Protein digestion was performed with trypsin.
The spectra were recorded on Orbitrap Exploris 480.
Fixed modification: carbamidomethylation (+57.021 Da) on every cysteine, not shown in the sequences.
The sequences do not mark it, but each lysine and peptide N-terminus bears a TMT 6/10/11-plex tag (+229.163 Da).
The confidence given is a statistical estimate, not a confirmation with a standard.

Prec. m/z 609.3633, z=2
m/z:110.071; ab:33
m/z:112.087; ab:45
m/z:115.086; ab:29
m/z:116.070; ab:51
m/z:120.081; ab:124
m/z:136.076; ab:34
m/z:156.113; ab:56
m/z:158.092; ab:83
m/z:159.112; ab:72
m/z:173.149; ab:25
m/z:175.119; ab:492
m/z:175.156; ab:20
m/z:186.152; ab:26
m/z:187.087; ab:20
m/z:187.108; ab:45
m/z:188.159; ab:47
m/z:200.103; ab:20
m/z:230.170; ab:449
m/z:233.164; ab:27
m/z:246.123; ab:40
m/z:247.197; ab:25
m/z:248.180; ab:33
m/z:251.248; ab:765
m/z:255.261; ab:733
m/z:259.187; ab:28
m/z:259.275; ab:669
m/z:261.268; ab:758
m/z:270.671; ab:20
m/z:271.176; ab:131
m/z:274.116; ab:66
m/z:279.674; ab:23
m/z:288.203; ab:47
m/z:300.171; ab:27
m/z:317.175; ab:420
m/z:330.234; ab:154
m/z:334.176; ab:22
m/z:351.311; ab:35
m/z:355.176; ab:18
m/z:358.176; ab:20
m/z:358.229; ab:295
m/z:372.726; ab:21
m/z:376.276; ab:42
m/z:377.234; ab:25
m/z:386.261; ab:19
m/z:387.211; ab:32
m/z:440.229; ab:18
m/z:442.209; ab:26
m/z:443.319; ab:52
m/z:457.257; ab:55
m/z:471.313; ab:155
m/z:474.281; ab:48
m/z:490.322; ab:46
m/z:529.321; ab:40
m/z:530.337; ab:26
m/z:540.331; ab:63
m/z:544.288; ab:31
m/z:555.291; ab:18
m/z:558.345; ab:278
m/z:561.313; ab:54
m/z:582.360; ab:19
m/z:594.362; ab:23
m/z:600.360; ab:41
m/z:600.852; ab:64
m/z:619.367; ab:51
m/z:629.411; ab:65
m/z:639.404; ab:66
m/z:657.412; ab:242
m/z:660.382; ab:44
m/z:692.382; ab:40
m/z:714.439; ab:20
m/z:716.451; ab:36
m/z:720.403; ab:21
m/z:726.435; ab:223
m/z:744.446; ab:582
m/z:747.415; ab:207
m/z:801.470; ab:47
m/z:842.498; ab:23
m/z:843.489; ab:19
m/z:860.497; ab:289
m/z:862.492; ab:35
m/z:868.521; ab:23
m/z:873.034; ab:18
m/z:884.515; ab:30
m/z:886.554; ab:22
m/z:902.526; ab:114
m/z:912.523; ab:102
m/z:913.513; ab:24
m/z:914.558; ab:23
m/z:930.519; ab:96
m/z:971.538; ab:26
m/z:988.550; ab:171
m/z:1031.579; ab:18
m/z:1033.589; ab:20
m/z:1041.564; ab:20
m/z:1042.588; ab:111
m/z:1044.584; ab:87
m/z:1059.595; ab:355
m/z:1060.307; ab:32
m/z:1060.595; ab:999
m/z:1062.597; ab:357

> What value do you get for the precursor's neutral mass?
Neutral mass: 1216.712 Da; formula: (m/z − 1.00728) × 2.

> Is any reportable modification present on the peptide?
No, none.

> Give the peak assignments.
744.45 = b5, 175.12 = y1, 230.17 = intact tag, 358.23 = b1, 860.50 = y7, 558.35 = b3, 657.41 = b4, 726.44 = b5-18, 747.42 = y6, 471.31 = b2, 330.23 = a1, 271.18 = y2-17, 902.53 = a6, 930.52 = b6, 158.09 = y1-17, 639.40 = b4-18, 600.85 = precursor-17^2, 540.33 = b3-18, 457.26 = y3-17, 561.31 = y4, 443.32 = a2, 474.28 = y3, 288.20 = y2, 112.09 = immonium R-17, 660.38 = y5, 600.36 = precursor-18^2, 716.45 = a5, 544.29 = y4-17

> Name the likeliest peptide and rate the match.
QISVSWLR
Probability: 0.99

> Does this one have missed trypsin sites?
No, none.

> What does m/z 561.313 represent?
At m/z 561.313: y4, corresponding to the last 4 residues (SWLR), charge 1+.

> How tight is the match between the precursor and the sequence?
The computed m/z is 609.3638; the error is therefore -0.9 ppm.